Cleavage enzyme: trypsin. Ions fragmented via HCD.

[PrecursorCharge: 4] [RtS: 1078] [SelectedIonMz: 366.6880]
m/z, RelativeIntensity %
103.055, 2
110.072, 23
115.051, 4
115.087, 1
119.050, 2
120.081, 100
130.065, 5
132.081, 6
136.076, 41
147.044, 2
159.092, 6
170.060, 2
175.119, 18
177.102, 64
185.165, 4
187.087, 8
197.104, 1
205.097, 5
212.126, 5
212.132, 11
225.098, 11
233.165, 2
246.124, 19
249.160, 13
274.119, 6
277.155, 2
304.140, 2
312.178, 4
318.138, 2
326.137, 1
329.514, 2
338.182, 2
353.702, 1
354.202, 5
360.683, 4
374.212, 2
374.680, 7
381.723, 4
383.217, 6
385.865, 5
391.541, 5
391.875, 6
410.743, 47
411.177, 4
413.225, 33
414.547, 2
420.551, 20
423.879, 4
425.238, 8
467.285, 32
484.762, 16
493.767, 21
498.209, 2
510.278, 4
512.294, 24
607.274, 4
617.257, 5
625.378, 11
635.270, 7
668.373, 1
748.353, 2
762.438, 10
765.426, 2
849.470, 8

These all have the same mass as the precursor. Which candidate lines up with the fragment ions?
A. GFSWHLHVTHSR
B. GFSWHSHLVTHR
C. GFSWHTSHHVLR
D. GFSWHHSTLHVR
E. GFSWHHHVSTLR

B: GFSWHSHLVTHR. Matched b and y ion counts: 8 for A, 14 for B, 8 for C, 9 for D and 8 for E.

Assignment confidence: 0.99
Annotated peaks:
mz,ion
120.081,imm F
177.102,a2
413.225,y3
512.294,y4
110.072,imm H
493.767,y8++
420.551,y10+++
175.119,y1
484.762,y8-H2O++
225.098,int. HS
625.378,y5
762.438,y6
849.470,y7
187.087,b2-H2O
425.238,y7++
274.119,b3-H2O
159.092,imm W
391.875,y9+++ isotope
391.541,y9+++
205.097,b2
381.723,y6++
312.178,y2
411.177,b7-H2O++
329.514,y8+++
498.209,int. SWHS
338.182,int. SHL
197.104,int. HS-CO